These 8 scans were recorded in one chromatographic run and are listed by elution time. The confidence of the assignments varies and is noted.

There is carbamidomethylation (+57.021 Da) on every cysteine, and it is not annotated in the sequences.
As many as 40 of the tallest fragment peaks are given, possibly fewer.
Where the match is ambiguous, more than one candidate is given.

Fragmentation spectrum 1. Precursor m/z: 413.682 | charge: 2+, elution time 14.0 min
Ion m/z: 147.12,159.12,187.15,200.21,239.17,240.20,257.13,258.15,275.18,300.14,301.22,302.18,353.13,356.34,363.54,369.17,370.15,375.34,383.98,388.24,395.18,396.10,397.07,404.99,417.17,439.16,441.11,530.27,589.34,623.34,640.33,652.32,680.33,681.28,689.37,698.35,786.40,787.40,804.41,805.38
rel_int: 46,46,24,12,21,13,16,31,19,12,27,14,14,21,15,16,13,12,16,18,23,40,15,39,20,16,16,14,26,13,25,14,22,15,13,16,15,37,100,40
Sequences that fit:
1. DADDLQK with a sodium ion in place of a proton (+21.982 Da); the site is not settled (confidence 90%)
Marked peaks: 147.12 (y_1); 275.18 (y_2); 388.24 (y_3); 640.33 (y_5); 356.34 (y_6^2); 187.15 (b_2); 439.16 (b_4); 680.33 (b_6); 257.13 (y_2-H2O); 258.15 (y_2-NH3); 623.34 (y_5-NH3); 159.12 (a_2); 652.32 (a_6); 404.99 (precursor-H2O^2)

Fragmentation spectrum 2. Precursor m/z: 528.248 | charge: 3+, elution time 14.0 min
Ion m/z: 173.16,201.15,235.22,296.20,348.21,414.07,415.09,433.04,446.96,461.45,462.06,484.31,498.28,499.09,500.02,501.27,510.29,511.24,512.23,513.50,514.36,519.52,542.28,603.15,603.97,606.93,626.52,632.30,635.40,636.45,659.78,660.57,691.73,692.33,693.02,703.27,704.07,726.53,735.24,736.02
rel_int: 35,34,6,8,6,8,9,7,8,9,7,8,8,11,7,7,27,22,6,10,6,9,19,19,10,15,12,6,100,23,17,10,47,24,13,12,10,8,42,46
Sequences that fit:
1. LSIGEGQ[Deamidated]QHHM[Oxidation]GGSK (confidence 45%)
2. LSIGEGQQ[Deamidated]HHM[Oxidation]GGSK (confidence 45%)
Marked peaks for the first candidate: 348.21 (y_4); 632.30 (y_6); 542.28 (y_10^2); 606.93 (y_11^2); 635.40 (y_12^2); 691.73 (y_13^2); 735.24 (y_14^2); 201.15 (b_2); 296.20 (b_3-H2O); 173.16 (a_2)

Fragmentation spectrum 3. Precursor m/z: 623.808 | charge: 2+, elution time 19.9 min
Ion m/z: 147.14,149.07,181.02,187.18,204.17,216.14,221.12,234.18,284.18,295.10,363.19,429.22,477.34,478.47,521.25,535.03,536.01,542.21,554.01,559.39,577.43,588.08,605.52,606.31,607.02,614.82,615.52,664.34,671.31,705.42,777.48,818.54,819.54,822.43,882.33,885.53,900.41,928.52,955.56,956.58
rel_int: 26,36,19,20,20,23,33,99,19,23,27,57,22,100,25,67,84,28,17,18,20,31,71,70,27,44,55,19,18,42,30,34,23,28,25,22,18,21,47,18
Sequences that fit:
1. M[Dioxidation]QHLEQTLSK (confidence 85%)
2. anything else (confidence 15%)
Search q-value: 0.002
Marked peaks: 147.14 (y_1); 234.18 (y_2); 705.42 (y_6); 818.54 (y_7); 955.56 (y_8); 478.47 (y_8^2); 429.22 (b_3); 542.21 (b_4); 671.31 (b_5); 900.41 (b_7); 216.14 (y_2-H2O); 559.39 (y_5-NH3); 882.33 (b_7-H2O); 614.82 (precursor-H2O^2); 819.54 (y_7 13C); 956.58 (y_8 13C)

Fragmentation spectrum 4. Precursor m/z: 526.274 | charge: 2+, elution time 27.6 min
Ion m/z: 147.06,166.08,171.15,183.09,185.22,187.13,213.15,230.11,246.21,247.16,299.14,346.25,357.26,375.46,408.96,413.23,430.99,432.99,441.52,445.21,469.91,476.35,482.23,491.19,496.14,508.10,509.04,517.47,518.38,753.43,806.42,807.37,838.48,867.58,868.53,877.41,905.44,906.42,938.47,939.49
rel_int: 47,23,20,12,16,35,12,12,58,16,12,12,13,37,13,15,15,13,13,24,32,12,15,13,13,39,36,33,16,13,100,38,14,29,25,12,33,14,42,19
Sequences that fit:
1. IGQQEVEVK, carrying a sodium ion in place of a proton (+21.982 Da) at an undetermined site (confidence 90%)
Marked peaks: 147.06 (y_1); 246.21 (y_2); 753.43 (y_6); 441.52 (y_7^2); 938.47 (y_8); 469.91 (y_8^2); 171.15 (b_2); 299.14 (b_3); 806.42 (b_7); 905.44 (b_8); 877.41 (a_8); 517.47 (precursor-H2O^2); 807.37 (b_7 13C); 906.42 (b_8 13C); 939.49 (y_8 13C)

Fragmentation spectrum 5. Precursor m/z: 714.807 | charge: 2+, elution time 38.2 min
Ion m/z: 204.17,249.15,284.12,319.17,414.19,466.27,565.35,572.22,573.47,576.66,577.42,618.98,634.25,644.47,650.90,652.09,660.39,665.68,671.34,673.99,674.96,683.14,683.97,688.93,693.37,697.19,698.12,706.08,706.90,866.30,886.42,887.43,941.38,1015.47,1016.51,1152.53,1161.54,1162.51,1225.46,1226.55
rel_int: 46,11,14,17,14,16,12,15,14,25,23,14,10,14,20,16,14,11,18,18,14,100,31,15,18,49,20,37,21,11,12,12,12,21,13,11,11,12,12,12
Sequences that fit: unidentified

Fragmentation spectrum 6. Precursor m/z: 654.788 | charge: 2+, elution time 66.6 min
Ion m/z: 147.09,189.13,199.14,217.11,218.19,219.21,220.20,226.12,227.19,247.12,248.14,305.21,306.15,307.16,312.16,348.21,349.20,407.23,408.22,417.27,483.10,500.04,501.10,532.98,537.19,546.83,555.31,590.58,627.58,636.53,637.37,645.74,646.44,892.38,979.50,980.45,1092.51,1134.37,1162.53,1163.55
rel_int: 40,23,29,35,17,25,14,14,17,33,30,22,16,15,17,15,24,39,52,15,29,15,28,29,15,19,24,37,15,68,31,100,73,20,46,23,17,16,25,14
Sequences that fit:
1. ESLSSYWESAK + a sodium ion in place of a proton (+21.982 Da) (site open) (confidence 90%)
Marked peaks: 147.09 (y_1); 218.19 (y_2); 305.21 (y_3); 892.38 (y_7); 979.50 (y_8); 1092.51 (y_9); 546.83 (y_9^2); 590.58 (y_10^2); 217.11 (b_2); 417.27 (b_4); 1162.53 (b_10); 199.14 (b_2-H2O); 312.16 (b_3-H2O); 189.13 (a_2); 645.74 (precursor-H2O^2); 980.45 (y_8 13C); 1163.55 (b_10 13C)

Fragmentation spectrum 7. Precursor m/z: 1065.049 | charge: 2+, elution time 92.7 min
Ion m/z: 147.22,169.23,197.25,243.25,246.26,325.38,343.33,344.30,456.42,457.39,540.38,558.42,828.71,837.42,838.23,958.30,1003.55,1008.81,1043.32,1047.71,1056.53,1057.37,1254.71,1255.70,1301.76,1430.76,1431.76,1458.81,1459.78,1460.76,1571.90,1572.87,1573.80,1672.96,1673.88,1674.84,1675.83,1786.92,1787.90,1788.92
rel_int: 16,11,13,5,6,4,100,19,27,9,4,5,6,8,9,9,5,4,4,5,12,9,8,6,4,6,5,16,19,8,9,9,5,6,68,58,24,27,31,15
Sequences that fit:
1. LTNQTLGFSFAVEQDIPVK and a sodium ion in place of a proton (+21.982 Da), position not fixed by the fragments (confidence 90%)
Marked peaks: 147.22 (y_1); 246.26 (y_2); 343.33 (y_3); 456.42 (y_4); 1254.71 (y_11); 1458.81 (y_13); 1571.90 (y_14); 1672.96 (y_15); 958.30 (y_17^2); 1008.81 (y_18^2); 558.42 (b_5); 1430.76 (b_13); 1673.88 (b_15); 1786.92 (b_16); 325.38 (y_3-H2O); 1003.55 (y_9-NH3); 197.25 (b_2-H2O); 540.38 (b_5-H2O); 1255.70 (y_11 13C); 1431.76 (b_13 13C); 1459.78 (y_13 13C); 1572.87 (y_14 13C); 1674.84 (b_15 13C); 1787.90 (b_16 13C)

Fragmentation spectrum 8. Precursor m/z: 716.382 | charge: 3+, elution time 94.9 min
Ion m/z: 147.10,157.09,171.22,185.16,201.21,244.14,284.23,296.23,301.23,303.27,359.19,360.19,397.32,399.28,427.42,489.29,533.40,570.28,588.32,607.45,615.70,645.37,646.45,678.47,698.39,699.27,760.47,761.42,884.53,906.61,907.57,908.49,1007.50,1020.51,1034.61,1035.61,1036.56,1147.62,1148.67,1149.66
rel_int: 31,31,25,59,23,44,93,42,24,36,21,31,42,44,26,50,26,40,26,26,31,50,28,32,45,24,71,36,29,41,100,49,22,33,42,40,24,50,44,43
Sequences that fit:
1. VTILVDGGELELFDGEVNVK with an M+1 precursor (confidence 98%)
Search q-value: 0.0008
Marked peaks: 147.10 (y_1); 360.19 (y_3); 588.32 (y_5); 645.37 (y_6); 760.47 (y_7); 907.57 (y_8); 1020.51 (y_9); 201.21 (b_2); 427.42 (b_4); 698.39 (b_7); 884.53 (b_9); 296.23 (b_3-H2O); 646.45 (y_6 13C); 699.27 (b_7 13C); 761.42 (y_7 13C); 908.49 (y_8 13C)

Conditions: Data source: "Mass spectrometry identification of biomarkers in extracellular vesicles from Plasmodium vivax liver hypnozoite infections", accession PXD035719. Conditions of this sample: material: plasma extracellular vesicles. The digest was prepared with trypsin. Instrument: Orbitrap Fusion Lumos, HCD. Fragment tolerance: 0.5 m/z.